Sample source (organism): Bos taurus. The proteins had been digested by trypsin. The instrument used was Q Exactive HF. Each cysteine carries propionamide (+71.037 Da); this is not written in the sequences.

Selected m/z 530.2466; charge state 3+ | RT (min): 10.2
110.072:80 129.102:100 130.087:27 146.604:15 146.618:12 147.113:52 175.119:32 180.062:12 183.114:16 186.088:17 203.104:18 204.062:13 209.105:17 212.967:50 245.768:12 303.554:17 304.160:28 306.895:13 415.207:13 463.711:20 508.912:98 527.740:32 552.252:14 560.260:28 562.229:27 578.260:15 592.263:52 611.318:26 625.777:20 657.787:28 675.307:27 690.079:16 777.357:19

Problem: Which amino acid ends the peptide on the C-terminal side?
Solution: That is lysine (K).

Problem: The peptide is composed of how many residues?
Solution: Residues: 12.

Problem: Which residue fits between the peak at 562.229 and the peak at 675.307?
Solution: Observed difference: 113.078. Matching residue: leucine or isoleucine (L/I). Residue mass: 113.084.

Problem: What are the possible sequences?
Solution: RM(+15.99)EELHNQEMQK
Certainty: near certain
Not ruled out: none found

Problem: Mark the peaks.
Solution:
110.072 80 Imm-H
129.102 100 y1-H2O
130.087 27 y1-NH3
146.604 15 unknown
146.618 12 unknown
147.113 52 y1
175.119 32 unknown
180.062 12 unknown
183.114 16 unknown
186.088 17 unknown
203.104 18 unknown
204.062 13 unknown
209.105 17 unknown
212.967 50 unknown
245.768 12 unknown
303.554 17 unknown
304.160 28 unknown
306.895 13 unknown
415.207 13 unknown
463.711 20 b7^2
508.912 98 precursor-CH4SO^3
527.740 32 b8^2
552.252 14 unknown
560.260 28 unknown
562.229 27 b4
578.260 15 unknown
592.263 52 b9^2
611.318 26 b5-CH4SO
625.777 20 unknown
657.787 28 b10^2
675.307 27 b5
690.079 16 unknown
777.357 19 y6

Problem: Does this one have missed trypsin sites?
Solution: n = 1; after R1.